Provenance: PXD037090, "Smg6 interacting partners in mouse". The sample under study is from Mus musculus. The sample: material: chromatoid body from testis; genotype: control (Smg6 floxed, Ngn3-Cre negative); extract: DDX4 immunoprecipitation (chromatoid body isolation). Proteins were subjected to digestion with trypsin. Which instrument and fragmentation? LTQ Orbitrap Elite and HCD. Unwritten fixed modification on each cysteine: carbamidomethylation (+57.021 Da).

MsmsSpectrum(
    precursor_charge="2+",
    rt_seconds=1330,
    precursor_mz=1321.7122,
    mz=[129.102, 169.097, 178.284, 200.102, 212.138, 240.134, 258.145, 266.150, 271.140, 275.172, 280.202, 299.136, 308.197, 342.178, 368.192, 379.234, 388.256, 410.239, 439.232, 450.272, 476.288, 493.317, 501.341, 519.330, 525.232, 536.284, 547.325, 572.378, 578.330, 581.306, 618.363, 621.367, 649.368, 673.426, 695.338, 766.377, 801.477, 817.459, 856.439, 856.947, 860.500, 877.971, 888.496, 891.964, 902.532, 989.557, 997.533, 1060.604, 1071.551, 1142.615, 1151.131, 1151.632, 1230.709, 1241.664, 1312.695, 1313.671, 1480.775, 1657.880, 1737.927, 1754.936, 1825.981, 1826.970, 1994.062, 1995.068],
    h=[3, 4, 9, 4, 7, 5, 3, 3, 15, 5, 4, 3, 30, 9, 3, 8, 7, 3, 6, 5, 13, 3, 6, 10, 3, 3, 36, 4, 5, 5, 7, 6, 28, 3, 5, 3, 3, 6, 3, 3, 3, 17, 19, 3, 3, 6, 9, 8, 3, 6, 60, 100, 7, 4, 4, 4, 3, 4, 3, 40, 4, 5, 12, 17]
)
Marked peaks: 275.172 (y2 +QK) | 388.256 (y3 +L) | 501.341 (y4 +L) | 572.378 (y5 +A) | 673.426 (y6 +T) | 902.532 (y8 +TQ) | 989.557 (y9 +S) | 1060.604 (y10 +A) | 1230.709 (y12 +AV) | 1657.880 (y16) | 1754.936 (y17 +P) | 877.971 (y17²⁺) | 1825.981 (y18 +A) | 1994.062 (y20 +PA) | 997.533 (y20²⁺) | 1151.131 (y23²⁺ +PPL) | 271.140 (b3 +AAQ) | 342.178 (b4 +A) | 439.232 (b5 +P) | 536.284 (b6 +P) | 649.368 (b7 +L) | 817.459 (b9 +PA) | 888.496 (b10 +A) | 129.102 (y1-H2O) | 258.145 (y2-NH3) | 1142.615 (y23-NH3²⁺) | 1241.664 (y25-H2O²⁺) | 860.500 (a10) | 169.097 (int. AP) | 200.102 (int. AQ) | 240.134 (int. PAA) | 266.150 (int. APP) | 308.197 (int. PPL) | 368.192 (int. AQAP) | 379.234 (int. APPL) | 450.272 (int. PLPAA) | 476.288 (int. PPLPA) | 525.232 (int. PPNTD) | 547.325 (int. PPLPAA) | 1151.632 (y23²⁺ isotope) | 1826.970 (y18 isotope) | 1995.068 (y20 isotope)
First choice: AAQAPPLPAAPPNTDAVASTQTALLQK (0.99)
Molecular formula: C116H192N32O38; Mass error: +0.9 ppm; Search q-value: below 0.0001; Order not shown by the fragments: A1-Q3, P8-A9, P12-D15, A16-V17, T20-Q21, Q26-K27